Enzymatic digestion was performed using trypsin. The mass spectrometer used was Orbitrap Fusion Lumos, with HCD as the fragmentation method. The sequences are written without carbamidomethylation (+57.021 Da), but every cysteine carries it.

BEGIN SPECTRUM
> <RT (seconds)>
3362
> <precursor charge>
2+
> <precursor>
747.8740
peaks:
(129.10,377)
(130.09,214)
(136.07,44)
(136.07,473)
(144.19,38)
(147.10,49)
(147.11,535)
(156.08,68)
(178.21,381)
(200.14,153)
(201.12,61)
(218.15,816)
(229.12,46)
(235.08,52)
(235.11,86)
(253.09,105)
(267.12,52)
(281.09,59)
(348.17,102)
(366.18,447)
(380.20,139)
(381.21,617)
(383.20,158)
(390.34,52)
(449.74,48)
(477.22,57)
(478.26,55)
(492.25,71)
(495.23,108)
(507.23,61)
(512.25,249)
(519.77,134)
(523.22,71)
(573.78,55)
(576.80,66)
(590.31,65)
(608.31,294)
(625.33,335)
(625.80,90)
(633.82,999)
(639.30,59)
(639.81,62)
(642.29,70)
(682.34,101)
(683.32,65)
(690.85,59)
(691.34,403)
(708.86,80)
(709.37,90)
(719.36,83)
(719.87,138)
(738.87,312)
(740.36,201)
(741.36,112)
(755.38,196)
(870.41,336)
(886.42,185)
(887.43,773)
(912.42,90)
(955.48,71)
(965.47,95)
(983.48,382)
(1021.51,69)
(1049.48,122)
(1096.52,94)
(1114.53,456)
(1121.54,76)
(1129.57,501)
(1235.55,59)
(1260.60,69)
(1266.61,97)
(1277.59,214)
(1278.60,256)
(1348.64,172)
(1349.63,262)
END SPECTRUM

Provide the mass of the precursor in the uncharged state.
First m/z − 1.00728, then × 2: 1493.733 Da.

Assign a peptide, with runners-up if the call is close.
LDHK(+114.04)FDLMYAK
Assignment confidence: 99%
Other contenders: -

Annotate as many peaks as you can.
147.11 -> y1, 218.15 -> y2, 381.21 -> y3, 512.25 -> y4, 625.33 -> y5, 740.36 -> y6, 887.43 -> y7, 1129.57 -> y8, 633.82 -> y9²⁺, 229.12 -> b2, 366.18 -> b3, 608.31 -> b4, 755.38 -> b5, 870.41 -> b6, 983.48 -> b7, 492.25 -> b7²⁺, 1114.53 -> b8, 1277.59 -> b9, 639.30 -> b9²⁺, 1348.64 -> b10, 129.10 -> y1-H2O, 130.09 -> y1-NH3, 200.14 -> y2-H2O, 495.23 -> y4-NH3, 348.17 -> b3-H2O, 590.31 -> b4-H2O, 965.47 -> b7-H2O, 1096.52 -> b8-H2O, 201.12 -> a2, 738.87 -> precursor-H2O²⁺, 235.11 -> int YA, 253.09 -> int DH, 380.20 -> int HK(+114.04), 523.22 -> int DLMY, 136.07 -> immonium Y, 1278.60 -> b9 isotope, 1349.63 -> b10 isotope